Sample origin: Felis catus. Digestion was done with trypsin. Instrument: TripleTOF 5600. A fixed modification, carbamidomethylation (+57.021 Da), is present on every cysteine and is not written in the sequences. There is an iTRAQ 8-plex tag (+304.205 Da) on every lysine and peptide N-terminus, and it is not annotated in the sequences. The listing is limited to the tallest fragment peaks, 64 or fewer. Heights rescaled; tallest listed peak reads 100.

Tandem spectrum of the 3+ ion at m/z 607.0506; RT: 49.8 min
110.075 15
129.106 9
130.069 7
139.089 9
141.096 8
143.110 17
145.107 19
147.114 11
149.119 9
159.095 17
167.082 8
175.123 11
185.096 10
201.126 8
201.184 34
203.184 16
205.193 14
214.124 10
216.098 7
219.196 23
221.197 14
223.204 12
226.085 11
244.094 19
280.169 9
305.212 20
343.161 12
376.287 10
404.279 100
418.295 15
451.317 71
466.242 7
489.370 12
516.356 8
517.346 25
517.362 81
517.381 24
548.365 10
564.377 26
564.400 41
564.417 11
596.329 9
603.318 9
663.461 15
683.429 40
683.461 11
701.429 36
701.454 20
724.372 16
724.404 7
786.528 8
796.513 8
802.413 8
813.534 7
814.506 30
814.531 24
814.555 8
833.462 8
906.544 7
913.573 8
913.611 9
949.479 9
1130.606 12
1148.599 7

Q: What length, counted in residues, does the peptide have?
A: Peptide length = 11 residues.

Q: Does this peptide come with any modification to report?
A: No, none.

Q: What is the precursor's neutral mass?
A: With 1.00728 as the proton mass, (m/z − 1.00728) × 3 = 1818.130 Da.

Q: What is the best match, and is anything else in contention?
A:
  VLPSIVNEVLK	99%

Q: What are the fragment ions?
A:
* 305.212 = cleaved tag
* 343.161 = VNE internal
* 376.287 = a1
* 404.279 = b1
* 451.317 = y1
* 489.370 = a2
* 517.362 = b2
* 564.400 = y2
* 663.461 = y3
* 683.429 = b4-H2O
* 701.454 = b4
* 796.513 = b5-H2O
* 814.531 = b5
* 906.544 = y5

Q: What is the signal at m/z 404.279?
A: That peak, m/z 404.279, is b1: the first residue (V), charge 1+.